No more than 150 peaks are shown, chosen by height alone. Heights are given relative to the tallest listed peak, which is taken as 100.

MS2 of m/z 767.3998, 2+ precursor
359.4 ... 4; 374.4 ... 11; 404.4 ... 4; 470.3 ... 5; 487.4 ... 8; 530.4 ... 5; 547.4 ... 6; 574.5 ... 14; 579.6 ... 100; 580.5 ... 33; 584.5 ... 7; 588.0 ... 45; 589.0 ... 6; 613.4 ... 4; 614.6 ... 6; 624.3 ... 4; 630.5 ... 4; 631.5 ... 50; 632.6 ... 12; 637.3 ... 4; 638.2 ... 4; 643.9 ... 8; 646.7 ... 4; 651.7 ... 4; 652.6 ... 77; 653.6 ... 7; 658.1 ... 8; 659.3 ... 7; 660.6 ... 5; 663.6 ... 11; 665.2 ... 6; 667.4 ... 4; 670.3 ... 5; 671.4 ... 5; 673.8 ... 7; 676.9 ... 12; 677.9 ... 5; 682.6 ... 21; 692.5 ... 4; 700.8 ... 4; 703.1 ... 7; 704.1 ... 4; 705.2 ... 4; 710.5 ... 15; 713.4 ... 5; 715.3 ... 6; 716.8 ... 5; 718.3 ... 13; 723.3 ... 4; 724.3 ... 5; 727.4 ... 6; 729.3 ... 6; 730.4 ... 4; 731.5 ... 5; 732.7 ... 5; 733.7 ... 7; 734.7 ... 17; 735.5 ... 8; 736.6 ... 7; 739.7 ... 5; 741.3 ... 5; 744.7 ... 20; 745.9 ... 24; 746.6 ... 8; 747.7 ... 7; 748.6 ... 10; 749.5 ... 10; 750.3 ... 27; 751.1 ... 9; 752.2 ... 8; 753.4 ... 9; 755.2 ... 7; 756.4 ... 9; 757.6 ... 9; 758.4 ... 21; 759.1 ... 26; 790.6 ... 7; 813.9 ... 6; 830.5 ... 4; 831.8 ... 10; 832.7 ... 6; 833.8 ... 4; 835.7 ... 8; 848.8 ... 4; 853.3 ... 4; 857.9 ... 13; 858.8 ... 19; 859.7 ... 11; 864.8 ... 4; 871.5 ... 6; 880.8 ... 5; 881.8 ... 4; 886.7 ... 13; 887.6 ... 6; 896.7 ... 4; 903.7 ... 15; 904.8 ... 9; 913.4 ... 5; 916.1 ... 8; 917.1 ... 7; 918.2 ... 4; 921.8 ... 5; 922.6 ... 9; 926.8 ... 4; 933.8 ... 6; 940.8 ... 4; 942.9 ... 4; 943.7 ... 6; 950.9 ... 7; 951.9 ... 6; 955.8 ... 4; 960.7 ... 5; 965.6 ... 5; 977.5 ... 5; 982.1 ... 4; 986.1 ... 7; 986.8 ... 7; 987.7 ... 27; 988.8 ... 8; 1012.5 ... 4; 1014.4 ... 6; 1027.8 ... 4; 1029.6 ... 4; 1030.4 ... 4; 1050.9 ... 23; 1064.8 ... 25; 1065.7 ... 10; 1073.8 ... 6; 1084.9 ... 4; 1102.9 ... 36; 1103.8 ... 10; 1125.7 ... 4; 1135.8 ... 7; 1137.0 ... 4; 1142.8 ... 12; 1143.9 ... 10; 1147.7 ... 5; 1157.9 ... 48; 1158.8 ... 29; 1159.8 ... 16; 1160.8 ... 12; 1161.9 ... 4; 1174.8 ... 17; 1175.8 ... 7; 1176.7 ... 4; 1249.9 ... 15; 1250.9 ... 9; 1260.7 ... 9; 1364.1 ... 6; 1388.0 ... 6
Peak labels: 374.4 -> y3 +NLK | 574.5 -> y5 +SL | 631.5 -> y6 +G | 744.7 -> y7 +L | 858.8 -> y8 +N | 987.7 -> y9 +E | 1102.9 -> y10 +D | 1249.9 -> y11 +F | 682.6 -> y12^2 +N | 718.3 -> y13^2 +A | 790.6 -> b7 | 903.7 -> b8 +L | 960.7 -> b9 +G | 614.6 -> y6-17 | 530.4 -> b5-17 | 886.7 -> b8-17 | 943.7 -> b9-17 | 1142.8 -> b11-18 | 632.6 -> y6 M+1 | 859.7 -> y8 M+1 | 887.6 -> b8-17 M+1 | 904.8 -> b8 M+1 | 988.8 -> y9 M+1 | 1103.8 -> y10 M+1 | 1143.9 -> b11-18 M+1 | 1250.9 -> y11 M+1
Hits: {"VANFDENLGSLNLK": "99%"}
Modified residues: none | Molecular formula: C67H108N18O23 | Matched intensity: 24% | Bonds covered: 10 of 13 | Precursor neutral mass: 1532.785 Da | Residues the ladder does not order: S10-L11, N12-K14

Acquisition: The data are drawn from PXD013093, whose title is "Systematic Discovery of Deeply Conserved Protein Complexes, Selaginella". Organism of origin: Selaginella moellendorffii. Sample conditions: run type: fraction series; material: green tissue; extract: native protein extract, size exclusion chromatography; fraction: SEC fraction 30. Proteolysis was carried out with trypsin. Instrument for these spectra: Orbitrap Fusion Lumos. Fragment m/z values are accurate only to about 0.5.